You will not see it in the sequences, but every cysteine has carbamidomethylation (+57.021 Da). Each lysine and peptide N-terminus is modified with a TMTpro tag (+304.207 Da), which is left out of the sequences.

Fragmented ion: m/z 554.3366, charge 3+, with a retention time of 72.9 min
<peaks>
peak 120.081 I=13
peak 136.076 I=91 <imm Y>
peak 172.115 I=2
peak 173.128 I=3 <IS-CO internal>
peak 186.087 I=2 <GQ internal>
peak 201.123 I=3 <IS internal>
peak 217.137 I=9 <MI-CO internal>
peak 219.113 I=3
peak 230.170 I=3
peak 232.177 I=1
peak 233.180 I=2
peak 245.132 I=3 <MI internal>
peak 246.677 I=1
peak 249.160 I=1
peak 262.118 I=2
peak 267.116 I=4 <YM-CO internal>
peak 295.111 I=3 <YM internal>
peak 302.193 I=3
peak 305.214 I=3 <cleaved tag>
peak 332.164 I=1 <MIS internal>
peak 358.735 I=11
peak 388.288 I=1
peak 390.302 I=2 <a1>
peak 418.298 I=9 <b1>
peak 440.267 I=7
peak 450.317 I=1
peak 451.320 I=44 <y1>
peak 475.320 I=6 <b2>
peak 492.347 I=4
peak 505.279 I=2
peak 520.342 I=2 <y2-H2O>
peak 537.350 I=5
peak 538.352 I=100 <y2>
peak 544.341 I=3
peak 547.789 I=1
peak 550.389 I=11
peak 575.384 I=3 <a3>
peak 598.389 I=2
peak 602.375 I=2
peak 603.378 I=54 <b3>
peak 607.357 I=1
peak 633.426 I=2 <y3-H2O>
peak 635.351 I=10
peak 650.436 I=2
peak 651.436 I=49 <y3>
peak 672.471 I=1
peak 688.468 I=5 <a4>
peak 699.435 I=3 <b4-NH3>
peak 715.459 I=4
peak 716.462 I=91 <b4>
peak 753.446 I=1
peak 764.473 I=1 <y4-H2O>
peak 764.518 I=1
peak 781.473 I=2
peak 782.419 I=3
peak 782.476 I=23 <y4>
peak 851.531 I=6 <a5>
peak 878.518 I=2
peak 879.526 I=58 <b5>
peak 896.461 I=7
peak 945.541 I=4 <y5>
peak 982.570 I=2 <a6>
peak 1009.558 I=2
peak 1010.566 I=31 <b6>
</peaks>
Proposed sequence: IGQLYMISK 99%
Modified residues: only the fixed ones | Theoretical neutral mass: 1659.9879 Da | Bonds covered: 8 of 8 | Protein: Cytoplasmic phosphatidylinositol transfer protein 1 (Pitpnc1, Q8K4R4) | Organism: Mus musculus | Observed mass: 1659.988 Da | Residues whose order the peaks leave open: none

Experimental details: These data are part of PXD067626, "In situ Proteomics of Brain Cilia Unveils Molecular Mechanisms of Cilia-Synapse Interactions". This sample is of Mus musculus origin. Conditions of this sample: extract: streptavidin-enriched biotinylated proteins; fraction: fraction 11. The digesting enzyme was trypsin. These are HCD spectra.